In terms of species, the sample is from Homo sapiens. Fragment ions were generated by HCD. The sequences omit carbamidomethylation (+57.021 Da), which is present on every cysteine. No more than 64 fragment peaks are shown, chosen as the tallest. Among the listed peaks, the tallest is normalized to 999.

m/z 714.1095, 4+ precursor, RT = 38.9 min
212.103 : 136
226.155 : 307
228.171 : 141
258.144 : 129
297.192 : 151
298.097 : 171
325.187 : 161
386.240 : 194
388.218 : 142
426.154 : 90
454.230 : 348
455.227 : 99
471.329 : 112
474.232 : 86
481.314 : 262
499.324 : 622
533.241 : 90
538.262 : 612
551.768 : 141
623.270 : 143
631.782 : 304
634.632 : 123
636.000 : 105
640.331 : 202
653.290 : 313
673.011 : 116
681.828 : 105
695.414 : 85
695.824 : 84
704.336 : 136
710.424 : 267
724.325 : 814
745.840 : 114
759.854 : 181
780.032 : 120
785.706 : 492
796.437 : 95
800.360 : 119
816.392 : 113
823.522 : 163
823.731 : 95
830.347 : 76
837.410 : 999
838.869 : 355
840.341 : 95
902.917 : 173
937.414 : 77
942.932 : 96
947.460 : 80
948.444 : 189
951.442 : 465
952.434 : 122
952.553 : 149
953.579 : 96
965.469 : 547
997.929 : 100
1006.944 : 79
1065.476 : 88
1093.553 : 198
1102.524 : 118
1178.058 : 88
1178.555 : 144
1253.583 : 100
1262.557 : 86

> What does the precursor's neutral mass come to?
(m/z − 1.00728) × 4 = 2852.409 Da.

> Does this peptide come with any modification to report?
Negative.

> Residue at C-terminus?
E = glutamate.

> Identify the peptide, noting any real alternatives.
TGVKLPGGLEPKGELDCHQLADSFRE (confidence 0.99)

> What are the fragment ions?
- y4, 538.262
- y5, 653.290
- y6, 724.325
- y7, 837.410
- y8, 965.469
- y9, 1102.524
- y9++, 551.768
- y10, 1262.557
- y10++, 631.782
- y12++, 745.840
- y14++, 838.869
- y15++, 902.917
- y16++, 951.442
- y16+++, 634.632
- y21++, 1178.058
- y21+++, 785.706
- b3, 258.144
- b4, 386.240
- b5, 499.324
- b8, 710.424
- b10, 952.553
- b16++, 796.437
- b19+++, 673.011
- y8-H2O, 947.460
- y8-NH3, 948.444
- y8-H2O++, 474.232
- y10-NH3++, 623.270
- y16-NH3++, 942.932
- b5-H2O, 481.314
- a5, 471.329
- internal PGG, 212.103
- internal PK, 226.155
- internal VK, 228.171
- internal CH, 298.097
- internal LPGG, 325.187
- internal CHQ, 426.154
- internal PGGLE, 454.230
- internal PKGELD, 640.331
- y21++ 13C, 1178.555

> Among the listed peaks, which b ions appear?
b3, b4, b5, b8, b10, b16 and b19.

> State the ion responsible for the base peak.
The peak at m/z 837.410 is the ion y7, which here means the last 7 residues (LADSFRE), charge 1+.